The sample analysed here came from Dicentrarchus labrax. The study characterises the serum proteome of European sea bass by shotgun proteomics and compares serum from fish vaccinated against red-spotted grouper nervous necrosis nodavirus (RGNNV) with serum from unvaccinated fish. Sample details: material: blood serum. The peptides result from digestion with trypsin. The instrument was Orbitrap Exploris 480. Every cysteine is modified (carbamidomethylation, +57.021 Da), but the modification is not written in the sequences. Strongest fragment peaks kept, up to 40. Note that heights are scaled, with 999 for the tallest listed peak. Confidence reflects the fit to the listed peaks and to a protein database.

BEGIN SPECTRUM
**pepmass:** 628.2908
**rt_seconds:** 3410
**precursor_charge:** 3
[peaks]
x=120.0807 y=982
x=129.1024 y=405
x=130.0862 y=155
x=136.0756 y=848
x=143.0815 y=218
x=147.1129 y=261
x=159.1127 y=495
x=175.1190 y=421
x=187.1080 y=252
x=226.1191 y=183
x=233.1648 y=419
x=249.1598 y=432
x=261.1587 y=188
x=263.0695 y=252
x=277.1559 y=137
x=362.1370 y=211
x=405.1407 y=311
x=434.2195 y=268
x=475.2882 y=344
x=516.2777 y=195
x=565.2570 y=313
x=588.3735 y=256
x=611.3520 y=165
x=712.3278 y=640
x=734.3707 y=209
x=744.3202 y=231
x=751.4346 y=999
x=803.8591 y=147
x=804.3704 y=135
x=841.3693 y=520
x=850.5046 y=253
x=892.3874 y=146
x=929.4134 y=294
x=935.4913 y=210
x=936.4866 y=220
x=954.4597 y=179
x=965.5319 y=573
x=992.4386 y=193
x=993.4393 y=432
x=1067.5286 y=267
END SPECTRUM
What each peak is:
- y1+, 175.12
- y3+, 434.22
- y4+, 565.26
- y5+, 712.33
- y6+, 841.37
- y7+, 954.46
- y13++, 803.86
- b2+, 277.16
- b8+, 929.41
- a2+, 249.16
- F immonium, 120.08
- Y immonium, 136.08
What it could be: {"LYSAHNDQLEFMCVR": "secure, 99%"}
Elemental formula: C81H123N23O25S2 | Error: +0.2 ppm | Explained intensity: 39% | Backbone bonds with an ion: 7 of 14 | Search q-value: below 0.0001 | Taxon: Dicentrarchus labrax | Neutral mass: 1881.851 Da | Order not shown by the fragments: L1-Y2, S3-Q8, C13-V14
Likely co-fragmented peptide: AAM(ox)DVYLTQVK/2 at m/z 627.82, with b2+ 143.08, y1+ 147.11, y4+ 475.29, y5+ 588.37, y6+ 751.43, y7+ 850.50, y8+ 965.53